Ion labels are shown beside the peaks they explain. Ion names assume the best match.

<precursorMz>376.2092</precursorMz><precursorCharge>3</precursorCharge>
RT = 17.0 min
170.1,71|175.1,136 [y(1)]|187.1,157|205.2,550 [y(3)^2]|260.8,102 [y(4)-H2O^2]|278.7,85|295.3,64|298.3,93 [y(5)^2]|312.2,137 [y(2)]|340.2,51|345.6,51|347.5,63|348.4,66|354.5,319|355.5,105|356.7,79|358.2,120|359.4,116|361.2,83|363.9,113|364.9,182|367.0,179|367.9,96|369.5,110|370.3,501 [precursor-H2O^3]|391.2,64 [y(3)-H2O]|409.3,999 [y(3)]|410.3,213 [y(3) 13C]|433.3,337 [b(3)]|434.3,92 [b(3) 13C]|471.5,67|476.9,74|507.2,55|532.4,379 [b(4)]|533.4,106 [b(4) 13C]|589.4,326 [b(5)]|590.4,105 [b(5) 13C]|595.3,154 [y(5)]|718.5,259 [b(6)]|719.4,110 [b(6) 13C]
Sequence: RLYVGEPHR, 99%
Calculated monoisotopic mass: 1125.6043 Da
Precursor neutral mass: 1125.606 Da
Order not fixed by the main ion series: R1-Y3

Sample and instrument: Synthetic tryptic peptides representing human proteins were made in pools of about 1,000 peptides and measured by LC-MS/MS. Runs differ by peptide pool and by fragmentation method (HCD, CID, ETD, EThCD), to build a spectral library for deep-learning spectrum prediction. Sample conditions: run type: standard; material: synthetic tryptic peptide pool. MS2 spectra: CID, acquired on Orbitrap Fusion ETD. Fragment masses are of low resolution, good to about 0.5 m/z. These are synthetic peptides, not a digest.